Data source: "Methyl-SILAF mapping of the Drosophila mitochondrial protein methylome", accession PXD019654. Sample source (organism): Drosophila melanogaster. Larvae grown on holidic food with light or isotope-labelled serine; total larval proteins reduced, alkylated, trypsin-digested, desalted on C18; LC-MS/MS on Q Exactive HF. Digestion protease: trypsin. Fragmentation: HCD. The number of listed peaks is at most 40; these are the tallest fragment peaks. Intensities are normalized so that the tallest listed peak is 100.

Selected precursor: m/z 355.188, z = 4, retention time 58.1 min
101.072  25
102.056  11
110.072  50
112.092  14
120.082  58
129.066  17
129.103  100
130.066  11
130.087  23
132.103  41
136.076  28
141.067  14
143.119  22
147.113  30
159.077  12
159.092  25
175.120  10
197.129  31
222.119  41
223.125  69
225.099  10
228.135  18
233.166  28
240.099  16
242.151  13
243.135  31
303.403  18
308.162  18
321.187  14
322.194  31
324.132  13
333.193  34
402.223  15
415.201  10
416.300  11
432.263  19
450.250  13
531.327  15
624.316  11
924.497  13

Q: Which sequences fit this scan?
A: VAGEHSGGYKVWK
Assignment confidence: 99%

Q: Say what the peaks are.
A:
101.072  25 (unknown)
102.056  11 (Imm-E)
110.072  50 (Imm-H)
112.092  14 (unknown)
120.082  58 (unknown)
129.066  17 (unknown)
129.103  100 (y1-H2O)
130.066  11 (unknown)
130.087  23 (y1-NH3)
132.103  41 (unknown)
136.076  28 (Imm-Y)
141.067  14 (unknown)
143.119  22 (a2)
147.113  30 (y1)
159.077  12 (unknown)
159.092  25 (Imm-W)
175.120  10 (unknown)
197.129  31 (unknown)
222.119  41 (unknown)
223.125  69 (unknown)
225.099  10 (unknown)
228.135  18 (b3)
233.166  28 (unknown)
240.099  16 (unknown)
242.151  13 (unknown)
243.135  31 (unknown)
303.403  18 (unknown)
308.162  18 (unknown)
321.187  14 (unknown)
322.194  31 (unknown)
324.132  13 (int. GEH)
333.193  34 (y2)
402.223  15 (unknown)
415.201  10 (unknown)
416.300  11 (unknown)
432.263  19 (y3)
450.250  13 (unknown)
531.327  15 (unknown)
624.316  11 (y11^2+)
924.497  13 (y8)